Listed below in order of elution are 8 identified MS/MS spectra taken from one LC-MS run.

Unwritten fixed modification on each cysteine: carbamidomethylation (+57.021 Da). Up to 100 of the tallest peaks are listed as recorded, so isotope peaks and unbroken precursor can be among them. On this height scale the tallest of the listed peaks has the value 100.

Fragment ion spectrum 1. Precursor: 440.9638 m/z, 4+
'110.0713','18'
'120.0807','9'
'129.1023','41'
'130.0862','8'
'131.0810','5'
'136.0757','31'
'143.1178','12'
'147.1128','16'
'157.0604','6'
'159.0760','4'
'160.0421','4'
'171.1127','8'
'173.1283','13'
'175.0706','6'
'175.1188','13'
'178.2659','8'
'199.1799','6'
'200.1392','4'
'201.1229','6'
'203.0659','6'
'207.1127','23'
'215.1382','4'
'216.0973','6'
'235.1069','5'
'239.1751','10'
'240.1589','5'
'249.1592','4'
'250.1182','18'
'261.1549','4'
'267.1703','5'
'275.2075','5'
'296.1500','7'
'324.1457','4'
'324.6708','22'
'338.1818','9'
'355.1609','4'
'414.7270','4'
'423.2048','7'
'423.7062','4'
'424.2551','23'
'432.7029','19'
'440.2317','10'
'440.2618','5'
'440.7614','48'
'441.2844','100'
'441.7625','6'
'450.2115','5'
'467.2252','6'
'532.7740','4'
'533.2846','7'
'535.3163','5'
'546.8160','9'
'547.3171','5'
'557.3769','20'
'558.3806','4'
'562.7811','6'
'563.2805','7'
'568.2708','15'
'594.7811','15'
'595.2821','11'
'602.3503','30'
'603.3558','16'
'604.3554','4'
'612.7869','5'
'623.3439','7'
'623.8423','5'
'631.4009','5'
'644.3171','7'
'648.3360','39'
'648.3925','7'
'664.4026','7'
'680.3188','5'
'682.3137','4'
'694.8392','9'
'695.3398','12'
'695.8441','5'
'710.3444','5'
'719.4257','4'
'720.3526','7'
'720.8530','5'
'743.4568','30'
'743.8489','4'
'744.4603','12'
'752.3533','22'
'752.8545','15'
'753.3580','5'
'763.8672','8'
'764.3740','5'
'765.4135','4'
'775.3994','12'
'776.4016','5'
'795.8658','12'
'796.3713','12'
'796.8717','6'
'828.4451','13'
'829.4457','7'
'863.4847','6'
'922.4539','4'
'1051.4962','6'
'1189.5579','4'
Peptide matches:
#1 VASDTVHEM[Oxidation]EEELKK	0.99
Order taken from the database: V1-A2, M9-L13
Fragment matches: 147.1128 y1, 275.2075 y2, 922.4539 y7, 1051.4962 y8, 594.7811 y9²⁺, 644.3171 y10²⁺, 694.8392 y11²⁺, 752.3533 y12²⁺, 795.8658 y13²⁺, 171.1127 b2, 710.3444 b7, 129.1023 y1-H2O, 130.0862 y1-NH3, 562.7811 y9-CH4SO²⁺, 720.3526 y12-CH4SO²⁺, 763.8672 y13-CH4SO²⁺, 355.1609 b4-H2O, 143.1178 a2, 110.0713 H immonium, 563.2805 y9-CH4SO²⁺ iso1, 595.2821 y9²⁺ iso1, 695.3398 y11²⁺ iso1, 695.8441 y11²⁺ iso2, 720.8530 y12-CH4SO²⁺ iso1, 752.8545 y12²⁺ iso1, 753.3580 y12²⁺ iso2, 764.3740 y13-CH4SO²⁺ iso1, 796.3713 y13²⁺ iso1, 796.8717 y13²⁺ iso2

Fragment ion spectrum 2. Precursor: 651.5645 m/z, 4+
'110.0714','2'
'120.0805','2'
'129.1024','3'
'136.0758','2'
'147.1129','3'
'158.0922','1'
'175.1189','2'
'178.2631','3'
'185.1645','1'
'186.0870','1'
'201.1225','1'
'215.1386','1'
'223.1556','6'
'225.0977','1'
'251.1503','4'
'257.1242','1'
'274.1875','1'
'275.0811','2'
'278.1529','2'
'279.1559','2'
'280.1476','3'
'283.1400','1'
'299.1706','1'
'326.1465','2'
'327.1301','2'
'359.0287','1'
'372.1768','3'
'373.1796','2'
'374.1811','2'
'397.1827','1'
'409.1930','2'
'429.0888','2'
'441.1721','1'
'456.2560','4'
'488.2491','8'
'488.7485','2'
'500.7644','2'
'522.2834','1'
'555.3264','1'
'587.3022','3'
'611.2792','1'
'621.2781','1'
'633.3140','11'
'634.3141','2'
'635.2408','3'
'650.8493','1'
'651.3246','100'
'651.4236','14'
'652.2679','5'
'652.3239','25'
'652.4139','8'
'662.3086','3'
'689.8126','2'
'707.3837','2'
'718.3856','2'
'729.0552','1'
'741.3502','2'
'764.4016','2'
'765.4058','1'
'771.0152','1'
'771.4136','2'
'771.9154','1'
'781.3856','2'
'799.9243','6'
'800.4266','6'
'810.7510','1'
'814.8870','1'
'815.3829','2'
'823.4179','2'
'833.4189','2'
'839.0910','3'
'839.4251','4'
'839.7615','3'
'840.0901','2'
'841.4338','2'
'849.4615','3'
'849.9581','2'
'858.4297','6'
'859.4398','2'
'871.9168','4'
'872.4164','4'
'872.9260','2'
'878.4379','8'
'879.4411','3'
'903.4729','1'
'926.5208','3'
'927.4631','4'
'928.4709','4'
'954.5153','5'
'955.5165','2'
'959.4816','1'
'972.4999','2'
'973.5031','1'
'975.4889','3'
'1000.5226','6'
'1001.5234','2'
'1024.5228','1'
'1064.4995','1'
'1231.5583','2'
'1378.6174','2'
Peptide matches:
#1 HIPQGNVDPDRHDFPPSYQEVR	0.99
Order taken from the database: H1-I2, P3-Q4, G5-D8, P9-D13, S17-E20
Fragment matches: 175.1189 y1, 274.1875 y2, 781.3856 y6, 878.4379 y7, 975.4889 y8, 488.2491 y8²⁺, 871.9168 y14²⁺, 1064.4995 y18²⁺, 251.1503 b2, 741.3502 b13²⁺, 814.8870 b14²⁺, 158.0922 y1-NH3, 223.1556 a2, 283.1400 internal-PQG, 397.1827 internal-PQGN, 409.1930 internal-DRH, 611.2792 internal-PQGNVD, 621.2781 internal-PDRHD, 110.0714 H immonium, 120.0805 F immonium, 136.0758 Y immonium, 488.7485 y8²⁺ iso1, 815.3829 b14²⁺ iso1, 872.4164 y14²⁺ iso1, 872.9260 y14²⁺ iso2, 879.4411 y7 iso1

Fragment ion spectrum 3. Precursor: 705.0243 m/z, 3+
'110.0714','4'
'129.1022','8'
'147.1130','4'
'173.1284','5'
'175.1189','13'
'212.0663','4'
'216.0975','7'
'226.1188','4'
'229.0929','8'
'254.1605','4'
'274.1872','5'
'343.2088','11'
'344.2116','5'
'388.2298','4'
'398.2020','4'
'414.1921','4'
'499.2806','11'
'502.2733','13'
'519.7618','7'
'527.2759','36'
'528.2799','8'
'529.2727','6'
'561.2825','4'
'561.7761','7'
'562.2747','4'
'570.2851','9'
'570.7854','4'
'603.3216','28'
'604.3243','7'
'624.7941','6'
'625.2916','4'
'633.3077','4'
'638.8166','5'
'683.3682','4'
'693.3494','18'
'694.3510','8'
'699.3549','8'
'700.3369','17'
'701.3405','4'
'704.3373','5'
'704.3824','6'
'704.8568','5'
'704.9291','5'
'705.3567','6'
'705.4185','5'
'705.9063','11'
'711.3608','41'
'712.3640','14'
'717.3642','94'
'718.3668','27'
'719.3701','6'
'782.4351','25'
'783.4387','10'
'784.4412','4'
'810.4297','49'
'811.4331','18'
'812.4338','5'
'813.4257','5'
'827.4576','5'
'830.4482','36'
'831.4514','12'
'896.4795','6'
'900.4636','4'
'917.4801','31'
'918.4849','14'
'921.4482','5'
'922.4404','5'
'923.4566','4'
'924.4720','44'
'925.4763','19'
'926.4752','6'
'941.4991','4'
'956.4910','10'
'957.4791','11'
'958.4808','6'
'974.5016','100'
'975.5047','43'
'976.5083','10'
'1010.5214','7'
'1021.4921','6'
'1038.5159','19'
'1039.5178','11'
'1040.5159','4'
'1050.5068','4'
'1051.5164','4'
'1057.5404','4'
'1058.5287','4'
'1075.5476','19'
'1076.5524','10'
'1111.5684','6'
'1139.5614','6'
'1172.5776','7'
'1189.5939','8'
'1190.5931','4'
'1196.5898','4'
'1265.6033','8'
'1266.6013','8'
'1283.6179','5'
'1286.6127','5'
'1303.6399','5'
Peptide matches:
#1 RPCLPSVNNTGSINTNNVR	0.99
Order taken from the database: R1-P2, P5-S6
Fragment matches: 175.1189 y1, 274.1872 y2, 388.2298 y3, 502.2733 y4, 603.3216 y5, 717.3642 y6, 830.4482 y7, 917.4801 y8, 974.5016 y9, 1075.5476 y10, 1189.5939 y11, 1303.6399 y12, 254.1605 b2, 414.1921 b3, 527.2759 b4, 711.3608 b6, 810.4297 b7, 924.4720 b8, 1038.5159 b9, 519.7618 b9²⁺, 1139.5614 b10, 570.2851 b10²⁺, 1196.5898 b11, 1283.6179 b12, 700.3369 y6-NH3, 813.4257 y7-NH3, 956.4910 y9-H2O, 957.4791 y9-NH3, 1057.5404 y10-H2O, 1058.5287 y10-NH3, 529.2727 y10-H2O²⁺, 1286.6127 y12-NH3, 921.4482 y17-H2O²⁺, 693.3494 b6-H2O, 1021.4921 b9-NH3, 561.2825 b10-H2O²⁺, 561.7761 b10-NH3²⁺, 1265.6033 b12-H2O, 633.3077 b12-H2O²⁺, 499.2806 a4, 683.3682 a6, 782.4351 a7, 896.4795 a8, 1010.5214 a9, 1111.5684 a10, 699.3549 parent-NH3³⁺, 216.0975 internal-NT, 229.0929 internal-NN, 398.2020 internal-PSVN, 528.2799 b4 iso1, 562.2747 b10-NH3²⁺ iso1, 570.7854 b10²⁺ iso1, 604.3243 y5 iso1, 694.3510 b6-H2O iso1, 701.3405 y6-NH3 iso1, 712.3640 b6 iso1, 718.3668 y6 iso1, 719.3701 y6 iso2, 783.4387 a7 iso1, 784.4412 a7 iso2, 811.4331 b7 iso1, 812.4338 b7 iso2, 831.4514 y7 iso1, 918.4849 y8 iso1, 925.4763 b8 iso1, 926.4752 b8 iso2, 958.4808 y9-NH3 iso1, 975.5047 y9 iso1, 976.5083 y9 iso2, 1039.5178 b9 iso1, 1040.5159 b9 iso2, 1076.5524 y10 iso1, 1190.5931 y11 iso1, 1266.6013 b12-H2O iso1

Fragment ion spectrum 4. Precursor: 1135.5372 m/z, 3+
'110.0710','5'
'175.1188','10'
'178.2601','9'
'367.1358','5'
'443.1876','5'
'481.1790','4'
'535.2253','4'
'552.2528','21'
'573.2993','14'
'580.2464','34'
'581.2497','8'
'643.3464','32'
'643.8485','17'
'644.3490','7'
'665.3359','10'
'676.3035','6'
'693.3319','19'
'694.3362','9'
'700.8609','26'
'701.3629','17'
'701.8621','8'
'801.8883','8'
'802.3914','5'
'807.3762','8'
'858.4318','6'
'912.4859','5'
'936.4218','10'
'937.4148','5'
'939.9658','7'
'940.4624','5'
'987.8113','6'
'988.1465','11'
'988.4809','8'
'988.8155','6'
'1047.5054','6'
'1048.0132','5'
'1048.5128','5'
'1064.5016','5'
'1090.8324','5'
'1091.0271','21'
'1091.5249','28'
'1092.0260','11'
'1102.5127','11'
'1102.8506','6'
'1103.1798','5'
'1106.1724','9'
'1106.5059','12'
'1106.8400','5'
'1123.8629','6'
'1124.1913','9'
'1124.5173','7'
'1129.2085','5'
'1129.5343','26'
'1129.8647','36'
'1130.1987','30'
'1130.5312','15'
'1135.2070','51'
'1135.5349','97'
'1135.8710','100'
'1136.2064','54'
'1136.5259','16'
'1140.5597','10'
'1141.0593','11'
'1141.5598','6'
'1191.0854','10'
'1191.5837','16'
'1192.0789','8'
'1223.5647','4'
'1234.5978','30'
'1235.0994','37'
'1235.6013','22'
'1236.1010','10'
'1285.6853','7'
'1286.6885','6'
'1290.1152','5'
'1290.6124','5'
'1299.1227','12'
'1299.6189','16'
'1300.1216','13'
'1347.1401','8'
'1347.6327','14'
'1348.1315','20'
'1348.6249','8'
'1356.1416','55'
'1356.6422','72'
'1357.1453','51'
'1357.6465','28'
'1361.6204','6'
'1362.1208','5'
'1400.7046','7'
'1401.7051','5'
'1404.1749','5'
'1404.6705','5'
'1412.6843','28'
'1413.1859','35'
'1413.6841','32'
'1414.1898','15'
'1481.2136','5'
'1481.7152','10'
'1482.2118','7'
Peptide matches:
#1 VNNDHINESTVSSQYLSDDNELSLRPATER as its M+1 isotope	0.90
Order taken from the database: V1-D4, S13-Q14, S17-D18, N20-R25, P26-E29
Fragment matches: 175.1188 y1, 573.2993 y5, 1285.6853 y11, 643.3464 y11²⁺, 1400.7046 y12, 700.8609 y12²⁺, 801.8883 y14²⁺, 858.4318 y15²⁺, 939.9658 y16²⁺, 1047.5054 y18²⁺, 1091.0271 y19²⁺, 1140.5597 y20²⁺, 1191.0854 y21²⁺, 1234.5978 y22²⁺, 1299.1227 y23²⁺, 1356.1416 y24²⁺, 1412.6843 y25²⁺, 1481.2136 y26²⁺, 443.1876 b4, 580.2464 b5, 693.3319 b6, 807.3762 b7, 936.4218 b8, 1223.5647 b11, 912.4859 y8-NH3, 1290.1152 y23-H2O²⁺, 1347.1401 y24-H2O²⁺, 1347.6327 y24-NH3²⁺, 1404.1749 y25-NH3²⁺, 676.3035 b6-NH3, 552.2528 a5, 665.3359 a6, 1129.2085 parent-H2O³⁺, 1129.5343 parent-NH3³⁺, 1135.2070 parent³⁺, 367.1358 internal-NDH, 481.1790 internal-NNDH, 110.0710 H immonium, 581.2497 b5 iso1, 643.8485 y11²⁺ iso1, 644.3490 y11²⁺ iso2, 694.3362 b6 iso1, 701.3629 y12²⁺ iso1, 701.8621 y12²⁺ iso2, 802.3914 y14²⁺ iso1, 940.4624 y16²⁺ iso1, 1048.0132 y18²⁺ iso1, 1048.5128 y18²⁺ iso2, 1091.5249 y19²⁺ iso1, 1092.0260 y19²⁺ iso2, 1129.8647 parent-NH3³⁺ iso1, 1130.1987 parent-NH3³⁺ iso2, 1130.5312 parent-NH3³⁺ iso3, 1135.5349 parent³⁺ iso1, 1135.8710 parent³⁺ iso2, 1136.2064 parent³⁺ iso3, 1141.0593 y20²⁺ iso1, 1141.5598 y20²⁺ iso2, 1191.5837 y21²⁺ iso1, 1192.0789 y21²⁺ iso2, 1235.0994 y22²⁺ iso1, 1235.6013 y22²⁺ iso2, 1236.1010 y22²⁺ iso3, 1286.6885 y11 iso1, 1290.6124 y23-H2O²⁺ iso1, 1299.6189 y23²⁺ iso1, 1300.1216 y23²⁺ iso2, 1348.1315 y24-NH3²⁺ iso1, 1348.6249 y24-NH3²⁺ iso2, 1356.6422 y24²⁺ iso1, 1357.1453 y24²⁺ iso2, 1357.6465 y24²⁺ iso3, 1401.7051 y12 iso1, 1404.6705 y25-NH3²⁺ iso1, 1413.1859 y25²⁺ iso1, 1413.6841 y25²⁺ iso2, 1414.1898 y25²⁺ iso3, 1481.7152 y26²⁺ iso1, 1482.2118 y26²⁺ iso2

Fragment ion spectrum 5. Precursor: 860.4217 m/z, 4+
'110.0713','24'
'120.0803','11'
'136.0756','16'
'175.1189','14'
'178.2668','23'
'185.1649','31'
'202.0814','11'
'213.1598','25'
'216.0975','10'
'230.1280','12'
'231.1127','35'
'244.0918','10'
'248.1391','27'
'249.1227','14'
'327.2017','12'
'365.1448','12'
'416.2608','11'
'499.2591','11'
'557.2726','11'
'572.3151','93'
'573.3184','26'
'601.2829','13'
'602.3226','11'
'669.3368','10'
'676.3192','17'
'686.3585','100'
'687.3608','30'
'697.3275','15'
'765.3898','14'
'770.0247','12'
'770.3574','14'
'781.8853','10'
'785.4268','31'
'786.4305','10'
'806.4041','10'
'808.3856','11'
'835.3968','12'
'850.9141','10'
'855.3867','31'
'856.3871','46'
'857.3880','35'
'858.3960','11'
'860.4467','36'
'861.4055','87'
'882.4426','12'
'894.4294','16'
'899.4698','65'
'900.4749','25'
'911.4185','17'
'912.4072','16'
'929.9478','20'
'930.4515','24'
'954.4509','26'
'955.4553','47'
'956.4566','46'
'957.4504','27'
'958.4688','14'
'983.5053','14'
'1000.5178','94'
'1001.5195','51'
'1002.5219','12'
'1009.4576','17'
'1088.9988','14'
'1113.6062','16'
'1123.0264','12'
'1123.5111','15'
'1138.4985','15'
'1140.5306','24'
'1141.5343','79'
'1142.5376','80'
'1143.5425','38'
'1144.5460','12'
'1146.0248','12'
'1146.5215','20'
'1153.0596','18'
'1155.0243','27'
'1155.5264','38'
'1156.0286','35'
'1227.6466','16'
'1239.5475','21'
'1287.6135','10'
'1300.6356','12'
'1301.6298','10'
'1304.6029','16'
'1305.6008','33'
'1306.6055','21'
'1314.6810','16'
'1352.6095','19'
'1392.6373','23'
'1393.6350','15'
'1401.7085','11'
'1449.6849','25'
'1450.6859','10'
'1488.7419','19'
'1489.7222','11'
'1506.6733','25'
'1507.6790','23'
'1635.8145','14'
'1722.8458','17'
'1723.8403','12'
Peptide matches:
#1 QFANLM[Oxidation]AHPNSAAPIHSFSSSNITNVNPNVSR	0.99
Order taken from the database: Q1-N4, L5-N10, S11-H16, P28-S31
Fragment matches: 175.1189 y1, 572.3151 y5, 686.3585 y6, 785.4268 y7, 899.4698 y8, 1000.5178 y9, 1113.6062 y10, 1227.6466 y11, 1314.6810 y12, 1401.7085 y13, 1488.7419 y14, 1635.8145 y15, 1722.8458 y16, 1489.7222 y28²⁺, 1140.5306 b10, 669.3368 y6-NH3, 882.4426 y8-NH3, 557.2726 b5-NH3, 911.4185 b8-H2O, 912.4072 b8-NH3, 1009.4576 b9-NH3, 1352.6095 b13-NH3, 676.3192 b13-H2O²⁺, 1155.0243 b22-NH3²⁺, 248.1391 a2, 202.0814 internal-NS, 216.0975 internal-TN, 110.0713 H immonium, 120.0803 F immonium, 573.3184 y5 iso1, 687.3608 y6 iso1, 786.4305 y7 iso1, 900.4749 y8 iso1, 1001.5195 y9 iso1, 1002.5219 y9 iso2, 1155.5264 b22-NH3²⁺ iso1, 1156.0286 b22-NH3²⁺ iso2, 1723.8403 y16 iso1

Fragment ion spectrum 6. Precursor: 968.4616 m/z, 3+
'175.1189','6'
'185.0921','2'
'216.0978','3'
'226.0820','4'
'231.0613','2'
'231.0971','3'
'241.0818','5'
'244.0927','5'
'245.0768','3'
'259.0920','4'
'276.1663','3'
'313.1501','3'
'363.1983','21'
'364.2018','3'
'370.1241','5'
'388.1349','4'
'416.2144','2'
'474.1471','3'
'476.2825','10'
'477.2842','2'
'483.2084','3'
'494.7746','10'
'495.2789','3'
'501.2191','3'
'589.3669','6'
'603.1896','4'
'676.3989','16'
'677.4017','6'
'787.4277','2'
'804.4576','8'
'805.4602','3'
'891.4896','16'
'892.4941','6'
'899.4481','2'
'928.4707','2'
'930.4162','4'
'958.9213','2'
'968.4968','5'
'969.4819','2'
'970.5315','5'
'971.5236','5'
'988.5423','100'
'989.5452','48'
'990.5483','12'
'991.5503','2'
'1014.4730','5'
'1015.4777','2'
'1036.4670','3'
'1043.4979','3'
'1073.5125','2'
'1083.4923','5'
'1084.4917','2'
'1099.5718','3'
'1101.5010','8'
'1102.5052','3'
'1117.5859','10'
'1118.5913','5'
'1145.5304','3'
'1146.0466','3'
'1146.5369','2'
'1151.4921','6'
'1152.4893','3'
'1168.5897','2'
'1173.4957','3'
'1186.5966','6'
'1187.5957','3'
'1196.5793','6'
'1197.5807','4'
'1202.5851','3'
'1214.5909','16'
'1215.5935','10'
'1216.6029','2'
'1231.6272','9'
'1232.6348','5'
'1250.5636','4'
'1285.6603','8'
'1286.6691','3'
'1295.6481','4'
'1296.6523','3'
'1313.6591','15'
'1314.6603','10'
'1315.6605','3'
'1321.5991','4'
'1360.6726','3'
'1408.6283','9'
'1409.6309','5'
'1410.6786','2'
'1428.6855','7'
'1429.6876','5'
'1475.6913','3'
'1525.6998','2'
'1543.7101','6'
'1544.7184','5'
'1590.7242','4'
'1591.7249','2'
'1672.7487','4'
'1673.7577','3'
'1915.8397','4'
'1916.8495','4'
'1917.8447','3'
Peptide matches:
#1 EEELIERDSLVDDENEPSQSLISTR	0.99
Order taken from the database: I5-R7
Fragment matches: 175.1189 y1, 276.1663 y2, 363.1983 y3, 476.2825 y4, 589.3669 y5, 676.3989 y6, 804.4576 y7, 891.4896 y8, 988.5423 y9, 494.7746 y9²⁺, 1117.5859 y10, 1231.6272 y11, 1360.6726 y12, 1475.6913 y13, 1590.7242 y14, 259.0920 b2, 388.1349 b3, 501.2191 b4, 899.4481 b7, 1014.4730 b8, 1101.5010 b9, 1214.5909 b10, 1313.6591 b11, 1428.6855 b12, 1543.7101 b13, 1672.7487 b14, 1915.8397 b16, 787.4277 y7-NH3, 970.5315 y9-H2O, 971.5236 y9-NH3, 1099.5718 y10-H2O, 241.0818 b2-H2O, 370.1241 b3-H2O, 483.2084 b4-H2O, 1083.4923 b9-H2O, 1196.5793 b10-H2O, 1295.6481 b11-H2O, 1410.6786 b12-H2O, 1525.6998 b13-H2O, 231.0971 a2, 1073.5125 a9, 1186.5966 a10, 1285.6603 a11, 185.0921 internal-PS, 216.0978 internal-SQ, 226.0820 internal-EN-H2O, 231.0613 internal-DD, 244.0927 internal-EN, 245.0768 internal-DE, 313.1501 internal-PSQ, 416.2144 internal-SQSL, 474.1471 internal-DDEN, 364.2018 y3 iso1, 477.2842 y4 iso1, 495.2789 y9²⁺ iso1, 677.4017 y6 iso1, 805.4602 y7 iso1, 892.4941 y8 iso1, 989.5452 y9 iso1, 990.5483 y9 iso2, 991.5503 y9 iso3, 1015.4777 b8 iso1, 1084.4917 b9-H2O iso1, 1102.5052 b9 iso1, 1118.5913 y10 iso1, 1187.5957 a10 iso1, 1197.5807 b10-H2O iso1, 1215.5935 b10 iso1, 1216.6029 b10 iso2, 1232.6348 y11 iso1, 1286.6691 a11 iso1, 1296.6523 b11-H2O iso1, 1314.6603 b11 iso1, 1315.6605 b11 iso2, 1429.6876 b12 iso1, 1544.7184 b13 iso1, 1591.7249 y14 iso1, 1673.7577 b14 iso1, 1916.8495 b16 iso1, 1917.8447 b16 iso2

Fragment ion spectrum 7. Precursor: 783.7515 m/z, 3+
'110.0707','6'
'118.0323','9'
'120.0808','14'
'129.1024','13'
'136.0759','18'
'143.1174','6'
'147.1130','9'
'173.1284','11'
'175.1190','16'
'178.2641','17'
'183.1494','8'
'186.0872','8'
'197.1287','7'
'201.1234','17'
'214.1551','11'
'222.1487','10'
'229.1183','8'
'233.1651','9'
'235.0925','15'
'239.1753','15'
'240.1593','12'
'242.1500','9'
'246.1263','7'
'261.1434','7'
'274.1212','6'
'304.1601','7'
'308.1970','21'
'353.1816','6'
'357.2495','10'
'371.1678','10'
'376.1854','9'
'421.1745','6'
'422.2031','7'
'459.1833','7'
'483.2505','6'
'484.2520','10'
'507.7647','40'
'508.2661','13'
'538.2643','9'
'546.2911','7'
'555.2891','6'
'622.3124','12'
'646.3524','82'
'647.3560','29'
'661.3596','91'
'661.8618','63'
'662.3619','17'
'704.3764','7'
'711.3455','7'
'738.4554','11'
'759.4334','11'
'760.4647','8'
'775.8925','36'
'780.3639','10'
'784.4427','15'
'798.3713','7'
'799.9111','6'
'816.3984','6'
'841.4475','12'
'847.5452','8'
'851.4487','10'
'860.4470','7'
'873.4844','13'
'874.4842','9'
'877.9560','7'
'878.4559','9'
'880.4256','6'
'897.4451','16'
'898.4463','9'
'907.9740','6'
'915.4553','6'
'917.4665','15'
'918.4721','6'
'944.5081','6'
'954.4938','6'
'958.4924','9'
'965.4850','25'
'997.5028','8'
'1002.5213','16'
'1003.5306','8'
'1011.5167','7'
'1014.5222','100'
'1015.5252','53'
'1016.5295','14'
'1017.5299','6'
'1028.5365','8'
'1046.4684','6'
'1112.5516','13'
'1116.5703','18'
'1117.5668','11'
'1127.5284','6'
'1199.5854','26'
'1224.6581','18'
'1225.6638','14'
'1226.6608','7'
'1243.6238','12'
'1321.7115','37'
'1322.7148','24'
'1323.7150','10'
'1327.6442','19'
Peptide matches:
#1 NANALASSSVLPPIPGSSNNTPIK	0.99
Order taken from the database: N1-A2, N3-A4, S7-V10, P13-I14, S17-T21, P22-I23
Fragment matches: 147.1130 y1, 357.2495 y3, 860.4470 y8, 917.4665 y9, 1014.5222 y10, 507.7647 y10²⁺, 1224.6581 y12, 1321.7115 y13, 661.3596 y13²⁺, 186.0872 b2, 371.1678 b4, 484.2520 b5, 555.2891 b6, 915.4553 b10, 1028.5365 b11, 129.1024 y1-H2O, 997.5028 y10-NH3, 538.2643 b6-NH3, 711.3455 b8-H2O, 798.3713 b9-H2O, 897.4451 b10-H2O, 1011.5167 b11-NH3, 308.1970 internal-LPP, 508.2661 y10²⁺ iso1, 661.8618 y13²⁺ iso1, 662.3619 y13²⁺ iso2, 898.4463 b10-H2O iso1, 918.4721 y9 iso1, 1015.5252 y10 iso1, 1016.5295 y10 iso2, 1017.5299 y10 iso3, 1225.6638 y12 iso1, 1226.6608 y12 iso2, 1322.7148 y13 iso1, 1323.7150 y13 iso2

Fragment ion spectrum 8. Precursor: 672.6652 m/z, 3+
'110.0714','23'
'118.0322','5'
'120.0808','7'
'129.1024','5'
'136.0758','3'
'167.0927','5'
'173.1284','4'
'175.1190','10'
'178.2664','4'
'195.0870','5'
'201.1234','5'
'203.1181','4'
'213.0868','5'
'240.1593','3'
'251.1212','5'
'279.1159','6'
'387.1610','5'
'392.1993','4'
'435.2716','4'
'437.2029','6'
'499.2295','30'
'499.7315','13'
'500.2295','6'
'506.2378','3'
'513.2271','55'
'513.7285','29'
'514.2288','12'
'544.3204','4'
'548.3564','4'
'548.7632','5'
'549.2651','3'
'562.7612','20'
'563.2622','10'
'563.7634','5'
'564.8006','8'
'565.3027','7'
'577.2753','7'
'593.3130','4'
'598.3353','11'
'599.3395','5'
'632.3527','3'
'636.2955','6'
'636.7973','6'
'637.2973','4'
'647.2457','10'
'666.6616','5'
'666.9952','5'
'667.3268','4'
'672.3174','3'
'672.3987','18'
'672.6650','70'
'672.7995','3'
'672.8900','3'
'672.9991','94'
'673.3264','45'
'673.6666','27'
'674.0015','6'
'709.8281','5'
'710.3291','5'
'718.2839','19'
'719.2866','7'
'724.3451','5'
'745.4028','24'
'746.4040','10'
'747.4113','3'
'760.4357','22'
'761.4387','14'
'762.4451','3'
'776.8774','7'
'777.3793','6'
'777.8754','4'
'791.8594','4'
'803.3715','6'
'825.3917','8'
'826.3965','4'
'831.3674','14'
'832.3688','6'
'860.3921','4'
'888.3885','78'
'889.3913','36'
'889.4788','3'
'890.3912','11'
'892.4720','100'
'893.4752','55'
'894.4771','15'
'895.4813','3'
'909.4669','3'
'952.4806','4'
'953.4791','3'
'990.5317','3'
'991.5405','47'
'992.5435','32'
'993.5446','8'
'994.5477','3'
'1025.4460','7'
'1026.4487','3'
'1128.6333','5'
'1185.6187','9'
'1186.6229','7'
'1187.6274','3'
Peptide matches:
#1 RDDMEALGHVFFYFLR	0.99
Order taken from the database: R1-D3, M4-E5, F14-L15
Fragment matches: 175.1190 y1, 435.2716 y3, 598.3353 y4, 745.4028 y5, 892.4720 y6, 991.5405 y7, 564.8006 y8²⁺, 1185.6187 y9, 593.3130 y9²⁺, 387.1610 b3, 647.2457 b5, 718.2839 b6, 831.3674 b7, 888.3885 b8, 1025.4460 b9, 513.2271 b9²⁺, 562.7612 b10²⁺, 636.2955 b11²⁺, 709.8281 b12²⁺, 803.3715 a7, 860.3921 a8, 666.6616 parent-H2O³⁺, 672.6650 parent³⁺, 167.0927 internal-GH-CO, 195.0870 internal-GH, 110.0714 H immonium, 120.0808 F immonium, 136.0758 Y immonium, 513.7285 b9²⁺ iso1, 514.2288 b9²⁺ iso2, 563.2622 b10²⁺ iso1, 563.7634 b10²⁺ iso2, 565.3027 y8²⁺ iso1, 599.3395 y4 iso1, 636.7973 b11²⁺ iso1, 637.2973 b11²⁺ iso2, 666.9952 parent-H2O³⁺ iso1, 667.3268 parent-H2O³⁺ iso2, 672.9991 parent³⁺ iso1, 710.3291 b12²⁺ iso1, 719.2866 b6 iso1, 746.4040 y5 iso1, 747.4113 y5 iso2, 832.3688 b7 iso1, 889.3913 b8 iso1, 890.3912 b8 iso2, 893.4752 y6 iso1, 894.4771 y6 iso2, 895.4813 y6 iso3, 992.5435 y7 iso1, 993.5446 y7 iso2, 994.5477 y7 iso3, 1026.4487 b9 iso1, 1186.6229 y9 iso1, 1187.6274 y9 iso2

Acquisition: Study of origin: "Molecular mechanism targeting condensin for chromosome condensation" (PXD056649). The material is from Saccharomyces cerevisiae. Purified proteins crosslinked with BS3 (or EDC/NHS), resolved by SDS-PAGE, bands reduced, alkylated, digested with GluC plus trypsin or trypsin only; EASY-Spray 50 cm C18 nanoLC, Orbitrap Fusion Lumos, high/high MS and MS2 in Orbitrap. Conditions of this sample: material: recombinant full-length Sgo1 with condensin holo-complex; treatment: BS3 crosslinking; extract: gel band, GluC then trypsin digest. Proteins were digested with trypsin. Mass spectrometer: Orbitrap Fusion Lumos.